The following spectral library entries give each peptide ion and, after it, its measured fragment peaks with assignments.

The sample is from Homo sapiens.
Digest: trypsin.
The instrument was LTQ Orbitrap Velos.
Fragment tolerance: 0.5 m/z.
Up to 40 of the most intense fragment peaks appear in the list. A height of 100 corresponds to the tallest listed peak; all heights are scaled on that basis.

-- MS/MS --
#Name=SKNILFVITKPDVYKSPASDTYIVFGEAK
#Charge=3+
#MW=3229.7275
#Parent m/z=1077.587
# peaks
551.43(24.0%)
732.37(27.7%)
739.24(35.1%) <y20^3>
782.41(24.7%)
786.41(30.3%)
802.27(35.2%) <b7>
873.78(69.5%) <b15^2>
899.59(50.5%)
900.37(23.9%)
915.19(27.9%) <b8>
917.72(33.6%) <b16^2>
918.49(23.3%)
929.63(33.8%)
946.50(22.5%)
1003.59(23.0%)
1005.68(37.2%)
1026.70(29.6%)
1041.20(35.2%)
1043.85(65.2%) <y19^2>
1044.81(40.6%)
1050.60(22.4%)
1056.79(43.1%)
1114.19(29.1%)
1144.57(47.6%) <b10>
1159.47(49.9%)
1229.66(23.5%) <y11>
1264.84(50.1%) <y23^2>
1281.76(24.4%)
1291.06(42.0%) <b23^2>
1338.69(100.0%) <y24^2 or b12-H2O>
1340.99(26.7%) <b24^2>
1395.18(56.7%) <y25^2>
1397.51(90.0%) <y13>
1398.44(79.8%) <y13 isotope>
1451.37(27.0%) <y26^2>
1455.61(26.8%) <b13>
1466.91(35.6%)
1484.38(67.4%) <y14>
1485.60(60.4%)
1507.50(37.5%) <b27^2>
P(correct): 0.99